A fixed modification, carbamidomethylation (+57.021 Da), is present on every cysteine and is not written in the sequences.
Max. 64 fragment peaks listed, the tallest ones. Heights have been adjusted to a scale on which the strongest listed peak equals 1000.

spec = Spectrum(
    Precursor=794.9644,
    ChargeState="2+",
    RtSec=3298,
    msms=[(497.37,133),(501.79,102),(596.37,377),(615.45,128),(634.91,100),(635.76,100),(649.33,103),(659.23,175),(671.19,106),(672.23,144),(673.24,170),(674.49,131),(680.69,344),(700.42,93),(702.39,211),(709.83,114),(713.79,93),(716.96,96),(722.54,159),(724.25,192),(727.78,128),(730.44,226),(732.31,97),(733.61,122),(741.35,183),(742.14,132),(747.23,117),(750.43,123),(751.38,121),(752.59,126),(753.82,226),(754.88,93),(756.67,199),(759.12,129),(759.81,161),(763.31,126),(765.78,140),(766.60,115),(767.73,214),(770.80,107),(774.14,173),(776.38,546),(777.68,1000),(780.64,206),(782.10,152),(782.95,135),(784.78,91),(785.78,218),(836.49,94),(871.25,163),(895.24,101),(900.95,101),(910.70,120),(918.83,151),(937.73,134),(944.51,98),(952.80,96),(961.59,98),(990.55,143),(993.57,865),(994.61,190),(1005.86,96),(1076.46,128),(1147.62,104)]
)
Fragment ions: b5 or y9++ 497.37; b6 596.37; y6 702.39; y9 993.57; y9 13C 994.61; b11 1147.62
Candidate sequences:
1) [Formyl]-GALINVPPPFLGLPR | 35%
2) something unlisted | 65%
Neutral mass: 1587.914 Da

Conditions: Organism of origin: Homo sapiens. The study examines how acetylation of the autophagy adaptor p62 supports base excision repair through interaction with APE1. Proteins interacting with Flag-tagged acetylation-mimic p62 (K264Q) were purified from human cells and identified by LC-MS/MS. Experimental condition: material: cells; genotype: Flag-p62 K264Q (acetylation-mimic) expression; treatment: pull-down bait Flag-p62-K264Q; extract: Flag-M2 affinity purification. The sample was digested using trypsin. The instrument in this experiment was LTQ Orbitrap Elite; ions were fragmented by CID. MS2 resolution: low (0.5 m/z tolerance).